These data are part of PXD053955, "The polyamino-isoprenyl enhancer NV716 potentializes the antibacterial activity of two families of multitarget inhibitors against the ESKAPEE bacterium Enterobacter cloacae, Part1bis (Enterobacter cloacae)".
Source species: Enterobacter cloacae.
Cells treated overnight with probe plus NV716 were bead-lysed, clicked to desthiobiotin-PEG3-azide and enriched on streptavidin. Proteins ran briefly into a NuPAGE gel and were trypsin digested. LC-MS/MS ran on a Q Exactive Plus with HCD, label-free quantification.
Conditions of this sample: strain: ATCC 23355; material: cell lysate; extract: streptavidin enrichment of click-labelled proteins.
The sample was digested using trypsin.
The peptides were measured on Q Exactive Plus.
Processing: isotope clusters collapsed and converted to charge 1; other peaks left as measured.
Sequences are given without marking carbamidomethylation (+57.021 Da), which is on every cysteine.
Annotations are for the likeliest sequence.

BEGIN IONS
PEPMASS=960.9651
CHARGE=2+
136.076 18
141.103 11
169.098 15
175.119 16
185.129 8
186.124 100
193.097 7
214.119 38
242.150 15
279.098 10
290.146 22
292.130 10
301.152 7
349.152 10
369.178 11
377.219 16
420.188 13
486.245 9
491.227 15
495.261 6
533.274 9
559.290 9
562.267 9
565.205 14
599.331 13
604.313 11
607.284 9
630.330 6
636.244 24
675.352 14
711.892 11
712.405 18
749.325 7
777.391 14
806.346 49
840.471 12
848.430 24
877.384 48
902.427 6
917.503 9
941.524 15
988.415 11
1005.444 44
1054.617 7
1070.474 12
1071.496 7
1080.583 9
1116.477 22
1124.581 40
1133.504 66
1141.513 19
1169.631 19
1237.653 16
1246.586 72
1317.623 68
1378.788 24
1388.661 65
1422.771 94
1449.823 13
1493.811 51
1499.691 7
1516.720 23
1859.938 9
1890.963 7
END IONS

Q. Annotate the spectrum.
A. 175.12 [y1 +R] | 290.15 [y2 +D] | 565.21 [y4 +CD] | 636.24 [y5 +A] | 749.33 [y6 +L] | 806.35 [y7 +G] | 877.38 [y8 +A] | 1005.44 [y9 +Q] | 1133.50 [y10 +Q] | 1246.59 [y11 +L] | 1317.62 [y12 +A] | 1388.66 [y13 +A] | 185.13 [b2 +LA] | 242.15 [b3 +G] | 533.27 [b5 +YQ] | 604.31 [b6 +A] | 675.35 [b7 +A] | 988.42 [y9-NH3] | 1116.48 [y10-NH3] | 292.13 [internal-YQ] | 349.15 [internal-GYQ] | 420.19 [internal-AGYQ] | 136.08 [immonium Y]

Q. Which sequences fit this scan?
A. LAGYQAALQQAGLACDDR [very high]

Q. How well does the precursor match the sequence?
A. The expected m/z is 960.9653, making the error -0.2 ppm.

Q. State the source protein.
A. LacI family DNA-binding transcriptional regulator (HWQ14_01950, A0A7H8U9G4), residues 203 to 220.

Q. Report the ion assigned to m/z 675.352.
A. m/z 675.352 represents b7, namely the first 7 residues (LAGYQAA), charge 1+.

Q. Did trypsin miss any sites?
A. There are none.